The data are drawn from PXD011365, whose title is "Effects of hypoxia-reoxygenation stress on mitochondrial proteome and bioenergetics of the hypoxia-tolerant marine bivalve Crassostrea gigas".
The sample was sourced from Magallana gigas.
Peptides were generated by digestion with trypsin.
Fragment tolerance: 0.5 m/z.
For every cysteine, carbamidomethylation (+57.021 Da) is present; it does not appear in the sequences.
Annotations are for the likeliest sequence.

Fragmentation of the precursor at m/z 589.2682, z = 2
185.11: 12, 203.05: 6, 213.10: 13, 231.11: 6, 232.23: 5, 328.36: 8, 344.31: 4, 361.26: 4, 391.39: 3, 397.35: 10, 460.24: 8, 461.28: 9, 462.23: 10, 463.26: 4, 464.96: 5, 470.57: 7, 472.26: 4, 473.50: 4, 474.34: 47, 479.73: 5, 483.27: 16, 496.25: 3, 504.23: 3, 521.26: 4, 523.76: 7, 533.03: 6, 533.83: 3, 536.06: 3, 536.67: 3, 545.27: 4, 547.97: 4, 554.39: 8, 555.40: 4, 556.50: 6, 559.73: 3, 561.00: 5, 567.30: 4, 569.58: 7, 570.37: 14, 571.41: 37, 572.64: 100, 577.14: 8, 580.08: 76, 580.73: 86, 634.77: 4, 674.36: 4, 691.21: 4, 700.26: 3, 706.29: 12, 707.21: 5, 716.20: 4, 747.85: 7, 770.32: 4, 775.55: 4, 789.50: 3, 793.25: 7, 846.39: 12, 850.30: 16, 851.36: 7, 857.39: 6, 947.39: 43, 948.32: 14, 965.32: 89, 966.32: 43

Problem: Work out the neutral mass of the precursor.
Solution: 1176.522 Da, obtained as 2 × (m/z − 1.00728).

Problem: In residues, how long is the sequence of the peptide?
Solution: 11 residues.

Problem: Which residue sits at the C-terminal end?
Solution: That is arginine (R).

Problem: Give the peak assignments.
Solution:
y3 361.26
y4 462.23
y6 706.29
y7 793.25
y7^2+ 397.35
y8 850.30
y9 965.32
y9^2+ 483.27
b2 213.10
b3 328.36
b5 472.26
b7 716.20
y9-H2O^2+ 474.34
a2 185.11
parent-H2O^2+ 580.73
y6 13C 707.21
y8 13C 851.36
y9 13C 966.32

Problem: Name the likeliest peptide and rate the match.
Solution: LVDGSDETEGR
Estimated confidence: very strong

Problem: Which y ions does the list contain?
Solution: y3, y4, y6, y7, y8 and y9.